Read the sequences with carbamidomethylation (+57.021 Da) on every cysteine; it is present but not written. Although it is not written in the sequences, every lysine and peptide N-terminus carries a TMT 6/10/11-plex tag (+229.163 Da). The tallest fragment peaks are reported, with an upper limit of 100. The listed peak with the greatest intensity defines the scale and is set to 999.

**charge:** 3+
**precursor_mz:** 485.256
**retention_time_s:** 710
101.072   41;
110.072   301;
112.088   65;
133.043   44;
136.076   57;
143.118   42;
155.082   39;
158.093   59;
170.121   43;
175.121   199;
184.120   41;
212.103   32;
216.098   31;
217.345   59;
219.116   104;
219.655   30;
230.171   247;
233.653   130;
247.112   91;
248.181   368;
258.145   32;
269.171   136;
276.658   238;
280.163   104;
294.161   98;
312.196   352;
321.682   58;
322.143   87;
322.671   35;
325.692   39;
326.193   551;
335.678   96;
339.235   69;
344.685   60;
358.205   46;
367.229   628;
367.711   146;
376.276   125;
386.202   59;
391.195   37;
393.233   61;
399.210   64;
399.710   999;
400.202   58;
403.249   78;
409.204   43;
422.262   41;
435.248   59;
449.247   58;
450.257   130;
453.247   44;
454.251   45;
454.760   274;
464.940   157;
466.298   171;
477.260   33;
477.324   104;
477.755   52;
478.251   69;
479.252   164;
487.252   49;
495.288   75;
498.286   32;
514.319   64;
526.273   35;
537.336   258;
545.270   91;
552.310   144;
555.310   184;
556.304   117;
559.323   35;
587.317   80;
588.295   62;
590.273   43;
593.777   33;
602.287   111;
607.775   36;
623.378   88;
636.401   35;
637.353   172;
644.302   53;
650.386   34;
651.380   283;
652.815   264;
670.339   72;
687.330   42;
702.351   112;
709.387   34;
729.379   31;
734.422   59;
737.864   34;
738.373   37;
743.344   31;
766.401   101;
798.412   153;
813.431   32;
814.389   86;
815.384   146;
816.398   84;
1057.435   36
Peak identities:
ion	m/z
y1	376.28
y2	477.32
y3	637.35
y4	766.40
b2	450.26
b3	587.32
b3^2	294.16
b4^2	344.69
b5^2	409.20
b4-H2O	670.34
b4-H2O^2	335.68
b5-H2O^2	400.20
a2	422.26
a3	559.32
p-H2O^3	479.25
immonium H	110.07
immonium C(cam)	133.04
immonium Y	136.08
intact tag	230.17
Candidate sequences:
* GYHTECTK, 0.98
Mods: only the fixed ones
Molecular formula: C57[13C]8H102N14[15N]2O19S
Explained intensity: 18%
Cleavages seen: 6 of 7
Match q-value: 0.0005
From protein: Rap guanine nucleotide exchange factor 2 (Rapgef2, A0ABK0LJJ5)
Protein positions: 172-179
Organism: Rattus norvegicus
Looks chimeric with: GGPGGPGGPGGPM[+15.9949]GR (3+), giving y1 175.12, b4 498.29, b5 555.31, y6 590.27, y7 687.33, b7 709.39

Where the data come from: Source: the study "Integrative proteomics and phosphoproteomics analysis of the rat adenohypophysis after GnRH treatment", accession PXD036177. The biological material was derived from Rattus norvegicus. Experimental condition: material: adenohypophysis; multiplexed conditions: negative control and GnRH (gonadorelin) treated. The protease used was trypsin. Fragmentation by HCD; spectra measured on Q Exactive HF.